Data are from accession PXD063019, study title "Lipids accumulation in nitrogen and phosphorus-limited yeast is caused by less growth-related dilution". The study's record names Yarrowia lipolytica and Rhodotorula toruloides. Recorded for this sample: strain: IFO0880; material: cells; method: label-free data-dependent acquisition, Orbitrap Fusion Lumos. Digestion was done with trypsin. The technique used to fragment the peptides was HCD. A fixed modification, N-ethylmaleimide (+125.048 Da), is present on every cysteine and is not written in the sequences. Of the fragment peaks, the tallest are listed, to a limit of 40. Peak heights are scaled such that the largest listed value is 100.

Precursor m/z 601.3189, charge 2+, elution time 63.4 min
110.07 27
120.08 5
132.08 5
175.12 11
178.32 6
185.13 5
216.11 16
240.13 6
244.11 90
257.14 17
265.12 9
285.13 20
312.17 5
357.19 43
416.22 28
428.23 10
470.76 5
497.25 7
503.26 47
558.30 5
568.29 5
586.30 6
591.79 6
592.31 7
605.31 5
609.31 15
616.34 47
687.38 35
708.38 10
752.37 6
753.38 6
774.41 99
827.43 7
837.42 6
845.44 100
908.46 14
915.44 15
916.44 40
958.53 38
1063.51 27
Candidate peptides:
1) GWLASALSPSGR | 0.99
Modifications: none
Calculated mass: 1200.6251 Da
Precursor error: -1.6 ppm
Share of listed intensity explained: 71%
Residues whose order the peaks leave open: G1-W2, P9-G11
Ion assignments:
175.12: y1
185.13: internal LA
216.11: a2
244.11: b2
357.19: b3
416.22: y4
428.23: b4
470.76: y10-H2O(2+)
497.25: b5-H2O
503.26: y5
558.30: a6
568.29: b6-H2O
586.30: b6
592.31: precursor-H2O(2+)
616.34: y6
687.38: y7
774.41: y8
827.43: y9-H2O
845.44: y9
958.53: y10